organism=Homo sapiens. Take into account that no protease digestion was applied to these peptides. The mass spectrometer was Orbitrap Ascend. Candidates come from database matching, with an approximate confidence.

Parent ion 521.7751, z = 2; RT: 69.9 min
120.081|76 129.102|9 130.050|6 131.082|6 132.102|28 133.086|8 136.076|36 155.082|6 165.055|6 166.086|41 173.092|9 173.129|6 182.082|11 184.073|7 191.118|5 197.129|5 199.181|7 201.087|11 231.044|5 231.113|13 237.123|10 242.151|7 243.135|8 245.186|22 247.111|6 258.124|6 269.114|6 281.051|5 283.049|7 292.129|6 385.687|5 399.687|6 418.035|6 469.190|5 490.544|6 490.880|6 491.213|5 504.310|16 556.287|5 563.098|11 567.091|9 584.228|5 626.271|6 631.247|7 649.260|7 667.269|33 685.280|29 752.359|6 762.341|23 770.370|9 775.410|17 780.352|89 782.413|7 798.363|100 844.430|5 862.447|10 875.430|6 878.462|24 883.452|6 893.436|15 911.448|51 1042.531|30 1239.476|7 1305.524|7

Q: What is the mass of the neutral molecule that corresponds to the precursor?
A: The expression (m/z − 1.00728) × 2 evaluates to 1041.536 Da.

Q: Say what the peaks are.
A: 798.36: b7, 780.35: b7-H2O, 911.45: b8, 667.27: b6-H2O, 685.28: b6, 132.10: y1, 245.19: y2, 893.44: b8-H2O, 770.37: a7, 883.45: a8, 399.69: b7²⁺, 584.23: b5

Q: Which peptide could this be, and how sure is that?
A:
  EEHTSTLLL	very strong